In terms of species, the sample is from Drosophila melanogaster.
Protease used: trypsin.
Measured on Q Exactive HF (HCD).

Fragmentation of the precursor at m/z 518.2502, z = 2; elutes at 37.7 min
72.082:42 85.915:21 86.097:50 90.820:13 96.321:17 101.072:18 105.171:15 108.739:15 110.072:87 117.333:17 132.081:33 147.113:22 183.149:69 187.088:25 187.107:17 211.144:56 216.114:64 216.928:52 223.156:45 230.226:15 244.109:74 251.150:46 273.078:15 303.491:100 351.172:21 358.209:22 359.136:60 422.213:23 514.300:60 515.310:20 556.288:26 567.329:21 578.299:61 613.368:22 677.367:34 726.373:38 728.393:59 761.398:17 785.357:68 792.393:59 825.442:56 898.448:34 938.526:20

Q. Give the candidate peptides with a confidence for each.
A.
#1 GWDVGVAGM[Oxidation]K (prob. 99%)

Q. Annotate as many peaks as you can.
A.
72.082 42 imm. V
85.915 21 unknown
86.097 50 unknown
90.820 13 unknown
96.321 17 unknown
101.072 18 unknown
105.171 15 unknown
108.739 15 unknown
110.072 87 unknown
117.333 17 unknown
132.081 33 unknown
147.113 22 y1
183.149 69 unknown
187.088 25 unknown
187.107 17 unknown
211.144 56 unknown
216.114 64 a2
216.928 52 unknown
223.156 45 unknown
230.226 15 unknown
244.109 74 b2
251.150 46 unknown
273.078 15 unknown
303.491 100 unknown
351.172 21 y3
358.209 22 y4-CH4SO
359.136 60 b3
422.213 23 y4
514.300 60 y6-CH4SO
515.310 20 unknown
556.288 26 unknown
567.329 21 unknown
578.299 61 y6
613.368 22 y7-CH4SO
677.367 34 y7
726.373 38 unknown
728.393 59 y8-CH4SO
761.398 17 unknown
785.357 68 unknown
792.393 59 y8
825.442 56 unknown
898.448 34 unknown
938.526 20 unknown

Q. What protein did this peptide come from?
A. 39 kDa FK506-binding nuclear protein (Fkbp39, P54397), residues 308 to 317.